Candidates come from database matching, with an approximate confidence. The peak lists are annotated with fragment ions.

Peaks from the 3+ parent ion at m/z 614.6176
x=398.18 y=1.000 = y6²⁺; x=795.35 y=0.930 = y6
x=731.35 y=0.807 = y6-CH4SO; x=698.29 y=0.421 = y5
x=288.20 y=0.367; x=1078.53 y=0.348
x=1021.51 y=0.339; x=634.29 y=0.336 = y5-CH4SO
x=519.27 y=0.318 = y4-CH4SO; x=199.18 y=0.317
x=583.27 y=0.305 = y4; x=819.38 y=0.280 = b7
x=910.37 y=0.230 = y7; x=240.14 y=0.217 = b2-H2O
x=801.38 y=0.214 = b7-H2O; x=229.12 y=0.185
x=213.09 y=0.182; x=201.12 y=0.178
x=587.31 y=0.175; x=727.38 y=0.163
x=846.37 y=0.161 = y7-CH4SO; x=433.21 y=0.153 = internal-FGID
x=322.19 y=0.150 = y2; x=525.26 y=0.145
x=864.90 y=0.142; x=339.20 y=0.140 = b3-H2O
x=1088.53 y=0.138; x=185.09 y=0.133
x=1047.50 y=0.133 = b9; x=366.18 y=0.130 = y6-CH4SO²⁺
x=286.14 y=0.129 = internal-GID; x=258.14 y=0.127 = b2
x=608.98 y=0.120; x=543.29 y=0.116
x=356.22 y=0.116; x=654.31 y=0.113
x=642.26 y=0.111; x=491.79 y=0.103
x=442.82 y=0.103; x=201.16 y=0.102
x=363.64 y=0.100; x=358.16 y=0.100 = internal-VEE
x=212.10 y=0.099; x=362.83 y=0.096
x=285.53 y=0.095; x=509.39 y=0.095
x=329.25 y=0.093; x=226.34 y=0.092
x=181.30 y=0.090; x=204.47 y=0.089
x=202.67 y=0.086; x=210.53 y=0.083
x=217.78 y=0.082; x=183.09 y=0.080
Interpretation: EKVEEFGIDPDNM(ox)FR
Estimated confidence: 99%
Mods: oxidation on M13 | Chemical formula: C80H120N20O28S | Error: +0.4 ppm | Intensity explained: 56% | Taxon: Chlorobaculum tepidum | Order not shown by the fragments: E1-K2, V3-G7, N12-M13, F14-R15

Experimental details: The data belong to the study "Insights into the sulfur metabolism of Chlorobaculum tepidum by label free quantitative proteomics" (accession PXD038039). This one is from Chlorobaculum tepidum TLS. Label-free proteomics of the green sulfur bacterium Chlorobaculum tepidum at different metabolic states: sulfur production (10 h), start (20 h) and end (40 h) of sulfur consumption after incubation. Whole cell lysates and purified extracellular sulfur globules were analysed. The peptides result from digestion with trypsin. Fragmentation used: HCD.